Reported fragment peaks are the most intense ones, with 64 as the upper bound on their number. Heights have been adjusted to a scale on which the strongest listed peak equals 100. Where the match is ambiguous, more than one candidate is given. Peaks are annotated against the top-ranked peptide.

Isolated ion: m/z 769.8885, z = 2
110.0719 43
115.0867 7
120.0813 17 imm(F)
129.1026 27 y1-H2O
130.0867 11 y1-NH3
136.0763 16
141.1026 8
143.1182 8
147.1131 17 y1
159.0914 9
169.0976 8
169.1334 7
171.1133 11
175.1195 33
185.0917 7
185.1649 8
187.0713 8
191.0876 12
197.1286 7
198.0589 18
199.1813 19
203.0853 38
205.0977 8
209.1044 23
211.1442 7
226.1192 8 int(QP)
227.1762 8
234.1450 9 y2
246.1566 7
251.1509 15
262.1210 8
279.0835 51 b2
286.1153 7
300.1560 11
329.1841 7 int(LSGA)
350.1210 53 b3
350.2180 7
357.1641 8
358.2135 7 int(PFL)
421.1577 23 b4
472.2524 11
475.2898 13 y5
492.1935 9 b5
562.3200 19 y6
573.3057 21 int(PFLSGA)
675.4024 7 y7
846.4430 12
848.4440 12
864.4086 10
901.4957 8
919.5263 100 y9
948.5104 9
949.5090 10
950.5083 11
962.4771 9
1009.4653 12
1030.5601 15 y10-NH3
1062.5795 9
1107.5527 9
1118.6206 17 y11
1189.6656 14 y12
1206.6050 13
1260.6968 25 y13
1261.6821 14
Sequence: MM[+15.9949]AAAQPFLSGAISK
Conf.: weak
Next best: M[+15.9949]MAAAQPFLSGAISK - weak
Too few site-determining ions to place the modification firmly.
Protein match: Vitamin B12-dependent ribonucleotide reductase (nrdJ, A0ABY3YX39); Species: Streptomyces rimosus; Measured neutral mass: 1537.762 Da

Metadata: The sample was taken from Streptomyces rimosus subsp. rimosus. The sample: material: cells. Digested with trypsin. The instrument used was Q Exactive HF. The software merged each recognised isotope cluster into one peak at charge 1.